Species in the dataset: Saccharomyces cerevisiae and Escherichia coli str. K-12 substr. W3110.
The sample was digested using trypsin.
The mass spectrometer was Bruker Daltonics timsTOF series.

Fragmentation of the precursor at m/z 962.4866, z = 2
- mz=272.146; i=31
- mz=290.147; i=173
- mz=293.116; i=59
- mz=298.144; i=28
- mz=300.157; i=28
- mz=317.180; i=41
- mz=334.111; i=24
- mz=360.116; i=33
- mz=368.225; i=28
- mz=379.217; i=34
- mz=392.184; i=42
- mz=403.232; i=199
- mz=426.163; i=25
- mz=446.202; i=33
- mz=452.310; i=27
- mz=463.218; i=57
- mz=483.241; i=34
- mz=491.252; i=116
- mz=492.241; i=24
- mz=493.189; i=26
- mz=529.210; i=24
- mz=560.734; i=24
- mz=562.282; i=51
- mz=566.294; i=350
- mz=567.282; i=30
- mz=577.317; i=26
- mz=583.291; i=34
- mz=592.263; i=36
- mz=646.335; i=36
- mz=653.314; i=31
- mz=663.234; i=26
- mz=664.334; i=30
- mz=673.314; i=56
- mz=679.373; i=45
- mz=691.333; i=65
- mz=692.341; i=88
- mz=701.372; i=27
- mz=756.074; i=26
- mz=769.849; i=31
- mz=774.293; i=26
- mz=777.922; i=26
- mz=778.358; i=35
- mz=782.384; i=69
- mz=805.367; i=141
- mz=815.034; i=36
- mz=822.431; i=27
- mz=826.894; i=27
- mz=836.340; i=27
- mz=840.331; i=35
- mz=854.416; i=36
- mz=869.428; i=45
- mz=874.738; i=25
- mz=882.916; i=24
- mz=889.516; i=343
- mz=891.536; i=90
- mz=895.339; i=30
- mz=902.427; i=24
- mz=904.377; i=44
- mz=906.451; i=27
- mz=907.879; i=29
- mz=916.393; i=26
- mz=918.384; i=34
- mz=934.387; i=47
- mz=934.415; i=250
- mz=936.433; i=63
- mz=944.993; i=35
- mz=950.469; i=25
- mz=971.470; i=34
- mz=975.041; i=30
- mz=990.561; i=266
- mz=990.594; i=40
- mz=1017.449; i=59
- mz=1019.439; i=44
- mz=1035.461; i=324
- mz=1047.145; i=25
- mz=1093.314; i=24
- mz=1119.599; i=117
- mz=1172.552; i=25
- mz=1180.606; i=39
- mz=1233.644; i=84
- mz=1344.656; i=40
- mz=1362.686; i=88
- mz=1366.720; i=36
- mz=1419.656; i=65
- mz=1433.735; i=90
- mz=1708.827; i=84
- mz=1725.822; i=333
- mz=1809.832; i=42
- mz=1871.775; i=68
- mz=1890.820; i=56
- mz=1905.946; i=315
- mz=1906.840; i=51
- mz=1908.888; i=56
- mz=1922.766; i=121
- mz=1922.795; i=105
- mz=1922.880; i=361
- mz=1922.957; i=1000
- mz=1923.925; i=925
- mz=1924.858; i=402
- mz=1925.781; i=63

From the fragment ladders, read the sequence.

Precursor m/z = 962.4866, charge = 2+, neutral mass = 1922.959 Da.

y ions in order from the C-terminus, measured from water plus a proton (19.018):
y2 290.147: +271.129 = a mass that would fit D + R
y3 403.232: +113.085 = L/I
y4 566.294: +163.062 = Y
y5 679.373: +113.079 = L/I
y7 889.516: +210.143 = a mass that would fit L/I + P
y8 990.561: +101.045 = T
y9 1119.599: +129.038 = E
y10 1233.644: +114.045 = N
y11 1362.686: +129.042 = E
y12 1433.735: +71.049 = A
y14 1725.822: +292.087 = a mass that would fit E + Y
What is left from the last y ion to MH+: 198.14 = perhaps V + V

b series read N-terminus first; origin at a proton (1.007):
b ion 491.252: +490.245 = residues left unassigned
b ion 562.282: +71.030 = A
b ion 691.333: +129.051 = E
b ion 805.367: +114.034 = N
b ion 934.415: +129.048 = E
b ion 1035.461: +101.046 = T

Combined: [gap 198.14][gap 292.087]AENET[gap 210.143]LYL[gap 271.129]. These steps give only the mass of each gap. L stands for leucine or isoleucine, which have the same mass.

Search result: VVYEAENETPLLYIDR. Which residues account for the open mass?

VV weighs 198.137, for the gap of 198.14.
YE weighs 292.106, for the gap of 292.087.
PL weighs 210.137, for the gap of 210.143.
DR weighs 271.128, for the gap of 271.129.
Its calculated mass is 1922.963 Da, and the precursor gives 1922.959.

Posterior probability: 99%
Peak assignments:
y2 +DR: 290.147
y3 +I: 403.232
y4 +Y: 566.294
y5 +L: 679.373
y7 +PL: 889.516
y8 +T: 990.561
y9 +E: 1119.599
y10 +N: 1233.644
y11 +E: 1362.686
y12 +A: 1433.735
y14 +YE: 1725.822
b4: 491.252
b5 +A: 562.282
b6 +E: 691.333
b7 +N: 805.367
b8 +E: 934.415
b9 +T: 1035.461
y11-H2O: 1344.656
y14-NH3: 1708.827
y14-H2O++: 854.416
b6-H2O: 673.314
b8-H2O: 916.393
b9-H2O: 1017.449
internal-VYE: 392.184
internal-VYEA: 463.218